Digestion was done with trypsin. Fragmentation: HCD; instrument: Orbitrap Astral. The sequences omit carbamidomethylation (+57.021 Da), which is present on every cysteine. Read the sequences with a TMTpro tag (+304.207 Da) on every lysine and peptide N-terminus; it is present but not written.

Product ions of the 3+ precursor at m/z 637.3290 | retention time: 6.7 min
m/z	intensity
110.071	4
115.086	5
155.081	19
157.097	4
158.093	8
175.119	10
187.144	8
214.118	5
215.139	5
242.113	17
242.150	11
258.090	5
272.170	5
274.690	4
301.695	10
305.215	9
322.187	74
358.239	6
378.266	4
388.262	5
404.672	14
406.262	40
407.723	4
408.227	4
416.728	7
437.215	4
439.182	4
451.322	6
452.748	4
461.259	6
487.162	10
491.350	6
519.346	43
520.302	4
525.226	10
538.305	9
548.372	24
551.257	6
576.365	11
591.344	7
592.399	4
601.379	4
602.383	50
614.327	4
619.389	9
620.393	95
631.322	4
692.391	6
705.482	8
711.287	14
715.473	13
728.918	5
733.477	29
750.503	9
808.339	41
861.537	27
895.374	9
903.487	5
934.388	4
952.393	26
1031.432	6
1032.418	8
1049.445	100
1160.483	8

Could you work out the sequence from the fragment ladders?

At charge 3+, a precursor m/z of 637.3290 gives a neutral mass of 1908.965 Da.

y ladder from the C-terminus, baseline water + proton = 19.018:
y1 175.119: +156.101 = R
y2 322.187: +147.068 = F
y3 437.215: +115.028 = D
y4 551.257: +114.042 = N
y5 711.287: +160.030 = C(+57.02)
y6 808.339: +97.052 = P
y7 895.374: +87.035 = S
y8 952.393: +57.019 = G
y9 1049.445: +97.052 = P
MH+ minus the last y ion: 860.53 = unidentified residues

The b series goes from the N-terminus, and its starting value is a proton (1.007):
b1 406.262: +405.255 = T with the terminal +304.21
b2 519.346: +113.084 = L/I
b3 620.393: +101.047 = T
b4 733.477: +113.084 = L/I
b5 861.537: +128.060 = Q

The match is TITLQPGSPCNDFR (calculated mass 1908.969 Da). The ladders do not distinguish L from I.

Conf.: very high
Labelled peaks: y9 at 1049.445, b3 at 620.393, y2 at 322.187, b3-H2O at 602.383, b2 at 519.346, y6 at 808.339, b1 at 406.262, b4 at 733.477, b5 at 861.537, y8 at 952.393, int(PG) at 155.081, int(PGS) at 242.113, y5 at 711.287, y6^2+ at 404.672, b4-H2O at 715.473, int(LQ) at 242.150, y9^2+ at 525.226, int(PCND) at 487.162, y1 at 175.119, cleaved tag at 305.215, y7 at 895.374, y9-NH3 at 1032.418, a4 at 705.482, int(IT-CO) at 187.144, y10-NH3 at 1160.483, y1-NH3 at 158.093, y9-H2O at 1031.432, y4 at 551.257, a2 at 491.350, int(IT) at 215.139, int(PC) at 258.090, a1 at 378.266, a3 at 592.399, y7-H2O^2+ at 439.182, y3 at 437.215, precursor-H2O^3+ at 631.322, y8-H2O at 934.388